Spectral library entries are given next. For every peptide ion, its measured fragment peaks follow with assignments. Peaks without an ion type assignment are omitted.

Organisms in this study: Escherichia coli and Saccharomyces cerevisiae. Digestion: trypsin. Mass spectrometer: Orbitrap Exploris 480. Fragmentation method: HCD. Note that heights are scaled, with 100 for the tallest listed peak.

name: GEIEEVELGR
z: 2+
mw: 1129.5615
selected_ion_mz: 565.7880
masses: [159.077,175.119,187.072,232.142,345.225,474.264,573.334,702.378,813.409,831.424,944.503]
heights: [45,20,45,21,25,33,48,83,17,100,32]
assignment: ["a2","y1","b2","y2","y3","y4","y5","y6","y7-18","y7","y8"]
Reliability: near certain

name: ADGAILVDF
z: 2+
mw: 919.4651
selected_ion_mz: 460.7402
masses: [120.081,166.086,244.092,281.113,315.132,428.211]
heights: [100,77,27,29,20,21]
assignment: ["immonium F","y1","b3","y2","b4","b5"]
Reliability: near certain